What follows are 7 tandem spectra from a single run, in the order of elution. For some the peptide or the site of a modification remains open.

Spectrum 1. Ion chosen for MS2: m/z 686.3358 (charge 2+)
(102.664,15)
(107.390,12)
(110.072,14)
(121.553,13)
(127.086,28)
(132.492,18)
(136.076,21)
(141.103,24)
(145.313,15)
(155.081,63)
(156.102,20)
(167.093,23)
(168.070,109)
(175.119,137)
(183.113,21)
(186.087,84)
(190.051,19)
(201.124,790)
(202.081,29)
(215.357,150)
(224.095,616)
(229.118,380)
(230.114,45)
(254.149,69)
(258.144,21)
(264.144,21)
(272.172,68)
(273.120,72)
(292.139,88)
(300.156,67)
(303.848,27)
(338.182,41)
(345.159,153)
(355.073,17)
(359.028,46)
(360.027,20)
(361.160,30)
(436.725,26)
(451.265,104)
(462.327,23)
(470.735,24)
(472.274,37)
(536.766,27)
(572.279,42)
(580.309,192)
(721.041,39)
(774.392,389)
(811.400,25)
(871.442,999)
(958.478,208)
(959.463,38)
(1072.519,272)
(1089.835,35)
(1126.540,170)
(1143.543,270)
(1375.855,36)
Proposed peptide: DIANSPH[Carbamidomethyl]ELYR (75%)
Peak labels:
mz,ion
175.119,y1
338.182,y2
451.265,y3
580.309,y4
774.392,y5
871.442,y6
958.478,y7
1072.519,y8
536.766,y8 2+
1143.543,y9
572.279,y9 2+
229.118,b2
300.156,b3
470.735,y7-H2O 2+
1126.540,y9-NH3
201.124,a2
186.087,internal AN
202.081,internal NS
264.144,internal PH[Carbamidomethyl]-CO
273.120,internal ANS
292.139,internal PH[Carbamidomethyl]
110.072,imm H
136.076,imm Y

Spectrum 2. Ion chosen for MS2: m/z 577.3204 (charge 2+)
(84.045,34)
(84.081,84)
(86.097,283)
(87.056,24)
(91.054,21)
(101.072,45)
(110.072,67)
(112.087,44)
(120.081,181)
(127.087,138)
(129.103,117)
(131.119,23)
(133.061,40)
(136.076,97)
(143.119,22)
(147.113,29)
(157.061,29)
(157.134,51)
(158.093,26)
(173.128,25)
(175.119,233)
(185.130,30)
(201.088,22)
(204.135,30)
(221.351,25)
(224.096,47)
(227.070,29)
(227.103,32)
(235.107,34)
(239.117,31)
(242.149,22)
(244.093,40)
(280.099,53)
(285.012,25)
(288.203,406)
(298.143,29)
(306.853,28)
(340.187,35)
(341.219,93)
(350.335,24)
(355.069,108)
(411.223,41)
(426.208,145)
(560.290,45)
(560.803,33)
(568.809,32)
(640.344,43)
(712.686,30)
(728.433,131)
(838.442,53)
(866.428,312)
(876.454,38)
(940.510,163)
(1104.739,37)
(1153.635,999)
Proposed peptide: [Carbamidomethyl]-RPDITPELR (80%)
Peak labels:
mz,ion
175.119,y1
288.203,y2
728.433,y6
940.510,y8
426.208,b3
640.344,b5
866.428,b7
158.093,y1-NH3
838.442,a7
568.809,precursor-NH3 2+
1153.635,precursor
340.187,internal PEL
84.045,imm E-H2O
86.097,imm L/I
112.087,imm R-NH3

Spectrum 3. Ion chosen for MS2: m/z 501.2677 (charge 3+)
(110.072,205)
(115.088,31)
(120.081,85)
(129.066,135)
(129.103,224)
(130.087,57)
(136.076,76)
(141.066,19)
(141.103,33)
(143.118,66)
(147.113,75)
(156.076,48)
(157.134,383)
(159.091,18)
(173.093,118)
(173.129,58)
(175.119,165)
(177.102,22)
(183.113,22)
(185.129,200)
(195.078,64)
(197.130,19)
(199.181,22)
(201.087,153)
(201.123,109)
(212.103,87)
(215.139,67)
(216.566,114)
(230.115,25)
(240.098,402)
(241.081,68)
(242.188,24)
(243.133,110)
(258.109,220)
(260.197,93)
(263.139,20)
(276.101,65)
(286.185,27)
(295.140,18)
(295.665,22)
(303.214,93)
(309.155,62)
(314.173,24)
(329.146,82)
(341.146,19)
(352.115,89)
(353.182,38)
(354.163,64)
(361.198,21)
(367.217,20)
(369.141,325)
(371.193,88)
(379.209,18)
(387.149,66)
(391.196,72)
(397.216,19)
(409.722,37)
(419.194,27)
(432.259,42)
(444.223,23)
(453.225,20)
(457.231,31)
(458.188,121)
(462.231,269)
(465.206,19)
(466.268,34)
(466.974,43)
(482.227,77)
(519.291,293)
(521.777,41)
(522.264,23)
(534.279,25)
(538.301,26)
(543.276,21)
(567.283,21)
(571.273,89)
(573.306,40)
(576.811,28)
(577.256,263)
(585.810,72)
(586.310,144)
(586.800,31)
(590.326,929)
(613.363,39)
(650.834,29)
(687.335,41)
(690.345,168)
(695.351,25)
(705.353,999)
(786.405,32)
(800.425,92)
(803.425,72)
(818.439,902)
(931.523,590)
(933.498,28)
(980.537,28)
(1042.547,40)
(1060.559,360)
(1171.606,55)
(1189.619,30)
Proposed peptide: [Carbamidomethyl]-EAIAELEREKEK (65%)
Peak labels:
mz,ion
147.113,y1
818.439,y6
409.722,y6 2+
931.523,y7
466.268,y7 2+
1060.559,y8
258.109,b2
371.193,b3
571.273,b5
129.103,y1-H2O
130.087,y1-NH3
800.425,y6-H2O
1042.547,y8-H2O
521.777,y8-H2O 2+
240.098,b2-H2O
353.182,b3-H2O
230.115,a2
543.276,a5
314.173,internal IAE

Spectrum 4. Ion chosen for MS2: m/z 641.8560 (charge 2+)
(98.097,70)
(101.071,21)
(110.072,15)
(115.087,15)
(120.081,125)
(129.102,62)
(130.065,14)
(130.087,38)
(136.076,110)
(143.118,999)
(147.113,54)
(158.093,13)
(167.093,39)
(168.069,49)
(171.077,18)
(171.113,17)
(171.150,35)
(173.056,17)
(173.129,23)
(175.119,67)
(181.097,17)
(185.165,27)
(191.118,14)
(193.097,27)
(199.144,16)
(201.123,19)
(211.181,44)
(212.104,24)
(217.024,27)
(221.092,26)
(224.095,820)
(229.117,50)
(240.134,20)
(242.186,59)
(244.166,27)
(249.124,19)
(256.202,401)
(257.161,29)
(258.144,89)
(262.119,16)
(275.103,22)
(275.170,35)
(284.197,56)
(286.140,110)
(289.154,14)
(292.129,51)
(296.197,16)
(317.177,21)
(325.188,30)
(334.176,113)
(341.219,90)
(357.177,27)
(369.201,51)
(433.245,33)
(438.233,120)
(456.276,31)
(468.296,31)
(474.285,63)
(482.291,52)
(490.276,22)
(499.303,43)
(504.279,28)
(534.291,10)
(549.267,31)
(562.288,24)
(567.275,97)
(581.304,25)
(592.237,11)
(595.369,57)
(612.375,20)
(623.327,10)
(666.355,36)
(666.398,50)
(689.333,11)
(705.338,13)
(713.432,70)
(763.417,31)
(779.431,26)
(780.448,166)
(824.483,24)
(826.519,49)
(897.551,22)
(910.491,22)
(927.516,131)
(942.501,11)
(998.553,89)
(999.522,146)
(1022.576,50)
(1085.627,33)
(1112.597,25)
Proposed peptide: [Carbamidomethyl]-ILGYIVEYQK (90%)
Peak labels:
mz,ion
147.113,y1
275.170,y2
438.233,y3
567.275,y4
666.355,y5
779.431,y6
942.501,y7
999.522,y8
1112.597,y9
171.113,b1
284.197,b2
341.219,b3
504.279,b4
129.102,y1-H2O
130.087,y1-NH3
257.161,y2-H2O
258.144,y2-NH3
549.267,y4-H2O
143.118,a1
256.202,a2
193.097,internal GY-CO
201.123,internal VE-CO
221.092,internal GY
229.117,internal VE
292.129,internal YQ
334.176,internal LGY
433.245,internal GYIV
101.071,imm Q
136.076,imm Y

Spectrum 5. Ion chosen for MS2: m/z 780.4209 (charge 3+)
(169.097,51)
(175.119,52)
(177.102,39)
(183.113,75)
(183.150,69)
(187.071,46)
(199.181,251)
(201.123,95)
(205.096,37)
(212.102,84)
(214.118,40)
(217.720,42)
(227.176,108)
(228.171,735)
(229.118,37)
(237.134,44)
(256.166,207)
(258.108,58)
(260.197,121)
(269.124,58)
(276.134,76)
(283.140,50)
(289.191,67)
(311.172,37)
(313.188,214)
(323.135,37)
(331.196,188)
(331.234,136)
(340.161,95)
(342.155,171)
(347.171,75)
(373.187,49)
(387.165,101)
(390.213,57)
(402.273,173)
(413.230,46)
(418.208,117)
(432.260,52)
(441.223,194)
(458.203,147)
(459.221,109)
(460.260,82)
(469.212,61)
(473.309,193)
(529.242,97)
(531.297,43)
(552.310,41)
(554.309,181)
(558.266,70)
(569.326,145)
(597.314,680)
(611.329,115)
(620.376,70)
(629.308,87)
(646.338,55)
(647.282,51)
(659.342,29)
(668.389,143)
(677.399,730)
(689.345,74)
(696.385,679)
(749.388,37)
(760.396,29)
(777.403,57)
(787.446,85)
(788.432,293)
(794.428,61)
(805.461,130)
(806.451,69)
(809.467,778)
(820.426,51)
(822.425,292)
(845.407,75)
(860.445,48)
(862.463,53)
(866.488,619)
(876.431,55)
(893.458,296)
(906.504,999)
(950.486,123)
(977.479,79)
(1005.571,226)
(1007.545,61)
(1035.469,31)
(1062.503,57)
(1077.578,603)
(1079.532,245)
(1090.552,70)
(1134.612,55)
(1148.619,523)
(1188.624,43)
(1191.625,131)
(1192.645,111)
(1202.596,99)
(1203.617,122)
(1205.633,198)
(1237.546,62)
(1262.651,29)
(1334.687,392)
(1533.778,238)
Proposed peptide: [Carbamidomethyl]-VVGFHVLGPNAGEVTQGFAAALK (75%)
Peak labels:
mz,ion
260.197,y2
331.234,y3
402.273,y4
473.309,y5
620.376,y6
677.399,y7
805.461,y8
906.504,y9
1005.571,y10
1134.612,y11
1191.625,y12
256.166,b2
313.188,b3
460.260,b4
597.314,b5
696.385,b6
809.467,b7
866.488,b8
1077.578,b10
1148.619,b11
1205.633,b12
1334.687,b13
860.445,b17 2+
788.432,y8-NH3
1188.624,b12-NH3
659.342,b13-NH3 2+
228.171,a2
432.260,a4
668.389,a6
177.102,internal GF-CO
183.113,internal VT-H2O
187.071,internal GE
201.123,internal VT
205.096,internal GF
212.102,internal PN
214.118,internal AAA
229.118,internal EV
237.134,internal HV
258.108,internal AGE
269.124,internal GPN
276.134,internal GFA
283.140,internal PNA
340.161,internal GPNA
342.155,internal GFH
347.171,internal GFAA
441.223,internal VGFH

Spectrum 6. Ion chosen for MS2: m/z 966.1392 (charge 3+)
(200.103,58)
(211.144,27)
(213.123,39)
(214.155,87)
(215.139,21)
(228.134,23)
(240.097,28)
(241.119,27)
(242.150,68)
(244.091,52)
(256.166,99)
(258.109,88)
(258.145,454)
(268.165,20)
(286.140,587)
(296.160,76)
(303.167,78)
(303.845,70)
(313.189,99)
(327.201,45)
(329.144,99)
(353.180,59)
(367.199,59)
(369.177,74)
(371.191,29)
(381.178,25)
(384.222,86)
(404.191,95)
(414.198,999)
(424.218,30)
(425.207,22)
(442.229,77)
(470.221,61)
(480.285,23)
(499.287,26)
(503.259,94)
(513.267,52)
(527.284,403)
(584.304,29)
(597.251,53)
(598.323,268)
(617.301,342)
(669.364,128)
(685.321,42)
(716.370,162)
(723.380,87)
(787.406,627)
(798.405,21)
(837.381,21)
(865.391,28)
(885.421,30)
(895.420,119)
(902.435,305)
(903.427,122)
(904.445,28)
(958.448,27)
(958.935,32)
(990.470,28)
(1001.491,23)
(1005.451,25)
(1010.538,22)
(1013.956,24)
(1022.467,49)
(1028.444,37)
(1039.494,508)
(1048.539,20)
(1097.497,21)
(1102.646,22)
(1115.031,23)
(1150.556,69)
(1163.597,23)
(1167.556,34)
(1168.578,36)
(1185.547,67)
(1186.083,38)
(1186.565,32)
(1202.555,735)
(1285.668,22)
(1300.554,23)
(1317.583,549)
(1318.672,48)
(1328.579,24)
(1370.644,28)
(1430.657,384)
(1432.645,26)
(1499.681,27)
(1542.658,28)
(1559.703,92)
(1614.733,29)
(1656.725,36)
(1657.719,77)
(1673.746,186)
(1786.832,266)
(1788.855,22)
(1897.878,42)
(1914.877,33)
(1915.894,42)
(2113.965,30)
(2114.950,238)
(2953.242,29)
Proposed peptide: [Carbamidomethyl]-VEQIAAIAQELNELDYHDAVNVNDR (90%)
Peak labels:
mz,ion
404.191,y3
503.259,y4
617.301,y5
716.370,y6
787.406,y7
902.435,y8
1039.494,y9
1202.555,y10
1317.583,y11
1430.657,y12
1559.703,y13
1673.746,y14
837.381,y14 2+
1786.832,y15
1915.894,y16
958.448,y16 2+
1022.467,y17 2+
2114.950,y18
1185.547,y21 2+
1370.644,y24 2+
286.140,b2
414.198,b3
527.284,b4
598.323,b5
669.364,b6
885.421,y8-NH3
1300.554,y11-NH3
1542.658,y13-NH3
1656.725,y14-NH3
1897.878,y16-H2O
1013.956,y17-NH3 2+
258.145,a2
499.287,a4
200.103,internal AQ
214.155,internal QI-CO
228.134,internal LN
240.097,internal EQ-H2O
242.150,internal QI
244.091,internal NE
256.166,internal IAA
258.109,internal EQ
313.189,internal QIA
327.201,internal AAIA
329.144,internal AQE
353.180,internal EQI-H2O
371.191,internal EQI
384.222,internal QIAA
442.229,internal EQIA

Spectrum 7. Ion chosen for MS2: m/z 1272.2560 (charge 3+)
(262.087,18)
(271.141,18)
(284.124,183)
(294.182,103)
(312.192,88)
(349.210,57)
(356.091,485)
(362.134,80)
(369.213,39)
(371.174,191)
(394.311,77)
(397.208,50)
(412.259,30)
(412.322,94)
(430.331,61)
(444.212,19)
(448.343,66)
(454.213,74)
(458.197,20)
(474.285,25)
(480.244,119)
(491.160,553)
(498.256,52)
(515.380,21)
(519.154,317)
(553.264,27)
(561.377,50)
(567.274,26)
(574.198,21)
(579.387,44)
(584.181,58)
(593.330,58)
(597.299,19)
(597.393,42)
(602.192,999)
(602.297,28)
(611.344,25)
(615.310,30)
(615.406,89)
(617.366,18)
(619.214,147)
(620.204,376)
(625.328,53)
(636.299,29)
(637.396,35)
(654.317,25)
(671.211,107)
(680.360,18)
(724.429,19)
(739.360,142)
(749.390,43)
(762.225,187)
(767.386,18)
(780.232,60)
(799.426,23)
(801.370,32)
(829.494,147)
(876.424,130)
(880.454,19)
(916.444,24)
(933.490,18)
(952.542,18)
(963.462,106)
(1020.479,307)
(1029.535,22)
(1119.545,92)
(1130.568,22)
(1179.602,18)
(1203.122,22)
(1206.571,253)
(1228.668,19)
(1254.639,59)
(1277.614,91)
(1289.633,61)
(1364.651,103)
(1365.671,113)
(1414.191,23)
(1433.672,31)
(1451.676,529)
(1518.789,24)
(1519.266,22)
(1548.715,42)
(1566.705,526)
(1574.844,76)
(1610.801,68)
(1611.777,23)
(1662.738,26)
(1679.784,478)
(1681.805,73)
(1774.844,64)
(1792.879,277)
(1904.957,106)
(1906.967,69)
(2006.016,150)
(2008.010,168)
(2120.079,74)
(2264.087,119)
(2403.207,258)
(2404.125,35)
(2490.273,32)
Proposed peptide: C[Pyro-carbamidomethyl]PDYTC[Carbamidomethyl]PITFSSPADITILLDSSASVGSHNFETTK (70%)
Peak labels:
mz,ion
349.210,y3
625.328,y5
739.360,y6
876.424,y7
963.462,y8
1020.479,y9
1119.545,y10
1206.571,y11
1277.614,y12
1364.651,y13
1451.676,y14
1566.705,y15
1679.784,y16
1792.879,y17
2120.079,y20
2403.207,y23
2490.273,y24
356.091,b3
519.154,b4
620.204,b5
780.232,b6
1433.672,y14-H2O
1548.715,y15-H2O
1662.738,y16-NH3
1774.844,y17-H2O
602.192,b5-H2O
762.225,b6-H2O
491.160,a4
262.087,internal TC[Carbamidomethyl]
284.124,internal PAD
294.182,internal PIT-H2O
312.192,internal PIT
371.174,internal C[Carbamidomethyl]PI
397.208,internal PADI
498.256,internal PADIT
611.344,internal PADITI

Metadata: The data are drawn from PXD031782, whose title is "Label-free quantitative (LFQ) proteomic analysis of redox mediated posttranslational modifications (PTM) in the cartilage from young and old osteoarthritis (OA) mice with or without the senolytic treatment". Species sampled: Mus musculus. The sample: strain: C57BL/6; material: knee joint cartilage; health: osteoarthritis (anterior cruciate ligament transection). Protease for the digest: trypsin. Mass spectrometer: Q Exactive HF.